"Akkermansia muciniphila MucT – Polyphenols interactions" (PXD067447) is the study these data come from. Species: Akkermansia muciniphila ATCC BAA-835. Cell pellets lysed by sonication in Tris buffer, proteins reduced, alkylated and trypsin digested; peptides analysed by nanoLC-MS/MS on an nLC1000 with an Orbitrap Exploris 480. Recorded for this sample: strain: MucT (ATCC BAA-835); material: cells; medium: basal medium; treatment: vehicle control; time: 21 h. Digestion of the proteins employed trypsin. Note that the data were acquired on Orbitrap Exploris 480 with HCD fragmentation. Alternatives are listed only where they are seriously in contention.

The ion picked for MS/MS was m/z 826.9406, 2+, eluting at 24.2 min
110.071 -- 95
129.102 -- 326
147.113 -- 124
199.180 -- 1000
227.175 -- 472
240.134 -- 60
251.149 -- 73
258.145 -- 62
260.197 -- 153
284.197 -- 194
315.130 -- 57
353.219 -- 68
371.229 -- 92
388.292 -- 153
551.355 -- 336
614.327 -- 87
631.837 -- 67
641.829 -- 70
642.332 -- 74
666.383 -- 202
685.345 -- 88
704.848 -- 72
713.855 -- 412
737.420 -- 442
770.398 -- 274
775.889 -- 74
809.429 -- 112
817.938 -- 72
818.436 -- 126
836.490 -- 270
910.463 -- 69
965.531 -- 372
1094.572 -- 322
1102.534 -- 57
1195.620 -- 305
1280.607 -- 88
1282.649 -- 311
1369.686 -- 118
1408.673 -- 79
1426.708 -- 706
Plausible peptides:
- LLGSSTEEVADYKLK [99%]
PTMs: none
Calculated mass: 1651.8669 Da
Error: -0.1 ppm
Matched intensity: 90%
Backbone bonds with an ion: 14 of 14
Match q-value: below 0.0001
From protein: PDZ domain-containing protein (Amuc_2107, B2UPN8)
Residues: 1289-1303
Organism: Akkermansia muciniphila
Observed mass: 1651.867 Da
Identified fragments:
- 147.11: y1
- 260.20: y2
- 388.29: y3
- 551.36: y4
- 666.38: y5
- 737.42: y6
- 836.49: y7
- 965.53: y8
- 1094.57: y9
- 1195.62: y10
- 1282.65: y11
- 641.83: y11^2+
- 1369.69: y12
- 685.35: y12^2+
- 1426.71: y13
- 713.86: y13^2+
- 770.40: y14^2+
- 227.18: b2
- 284.20: b3
- 371.23: b4
- 1102.53: b11
- 129.10: y1-18
- 704.85: y13-18^2+
- 353.22: b4-18
- 199.18: a2
- 817.94: parent-18^2+
- 240.13: int LGS-18
- 258.15: int LGS
- 642.33: y11^2+ iso1
- 818.44: parent-18^2+ iso1